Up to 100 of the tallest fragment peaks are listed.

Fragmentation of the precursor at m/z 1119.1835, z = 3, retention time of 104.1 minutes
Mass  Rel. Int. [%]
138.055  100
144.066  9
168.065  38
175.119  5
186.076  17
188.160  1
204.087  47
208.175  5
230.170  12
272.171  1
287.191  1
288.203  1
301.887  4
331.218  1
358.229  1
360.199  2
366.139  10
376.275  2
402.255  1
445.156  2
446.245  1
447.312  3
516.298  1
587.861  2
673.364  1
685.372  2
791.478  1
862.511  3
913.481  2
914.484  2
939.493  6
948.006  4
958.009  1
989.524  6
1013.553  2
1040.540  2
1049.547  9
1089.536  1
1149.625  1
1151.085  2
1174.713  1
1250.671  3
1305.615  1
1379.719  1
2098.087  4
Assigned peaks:
ion	m/z
y1	175.119
y2	288.203
y6	791.478
y7	862.511
y10	1149.625
y11	1250.671
y12	1379.719
b1	331.218
b2	402.255
b3	516.298
oxonium HexNAc fragment	138.055
oxonium HexNAc fragment	144.066
oxonium HexNAc-2H2O	168.065
oxonium HexNAc-H2O	186.076
oxonium HexNAc	204.087
oxonium HexHexNAc	366.139
Y0^2	948.006
Y1^2	1049.547
Y2^2	1151.085
Y1	2098.087
tag ion	230.170
Peptide call: (tmt)-TAN(HexNAc4Hex4)ETSAEAYNLLLR
Estimated confidence: good, 90%
Close rivals: none found
Modified residues: a TMT 6/10/11-plex tag on the N-terminus and an N-glycan of composition HexNAc4Hex4 on N3
Monoisotopic mass: 3354.5287 Da
Bond coverage: 9 of 14
Source protein: Laminin subunit gamma-1 (Lamc1, P02468)
Residues: 1201-1215
Order taken from the database: S6-E8, Y10-L13

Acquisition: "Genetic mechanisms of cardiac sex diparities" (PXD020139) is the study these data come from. The analysed material came from Mus musculus. Experimental condition: material: heart; mixed conditions: sexes and strains or genotypes in one TMT set; fraction: 3. Peptides were produced with trypsin as the protease. Fragment spectra were generated by HCD and measured on Q Exactive HF.